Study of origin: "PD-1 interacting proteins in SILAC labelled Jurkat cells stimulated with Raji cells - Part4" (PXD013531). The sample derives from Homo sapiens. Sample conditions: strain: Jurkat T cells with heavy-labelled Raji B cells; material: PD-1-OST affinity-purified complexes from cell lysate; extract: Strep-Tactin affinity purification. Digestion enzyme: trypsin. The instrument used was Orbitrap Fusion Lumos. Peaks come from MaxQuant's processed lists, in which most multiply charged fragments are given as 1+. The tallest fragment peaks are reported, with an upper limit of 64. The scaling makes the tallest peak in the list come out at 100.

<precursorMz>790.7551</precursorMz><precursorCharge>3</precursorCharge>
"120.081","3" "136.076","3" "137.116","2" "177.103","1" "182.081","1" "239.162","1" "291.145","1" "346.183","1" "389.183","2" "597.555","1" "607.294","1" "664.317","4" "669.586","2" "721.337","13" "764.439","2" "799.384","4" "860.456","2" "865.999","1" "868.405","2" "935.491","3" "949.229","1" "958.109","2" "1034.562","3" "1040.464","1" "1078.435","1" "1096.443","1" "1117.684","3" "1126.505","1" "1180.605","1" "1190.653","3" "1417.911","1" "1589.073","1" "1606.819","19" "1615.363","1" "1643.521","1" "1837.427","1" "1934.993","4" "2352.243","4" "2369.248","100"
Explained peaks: y15 (1606.82); y18 (1934.99); y7 (799.38); imm F (120.08); y9 (1034.56); y11 (1190.65); y8 (935.49); b7 (764.44); y16^2 (860.46); b11 (1180.61)
Candidates:
- K(+8.01)AEVNTIPGFDGVVK(+8.01)DAEEAVR(+10.01), probability 90%
PTMs: a heavy SILAC label on K1, a heavy SILAC label on K15 and a heavy SILAC label on R22
Molecular formula: C84[13C]18H166N20[15N]8O35
Intensity explained: 22%
Bond coverage: 7 of 21
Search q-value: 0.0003
Observed mass: 2369.243 Da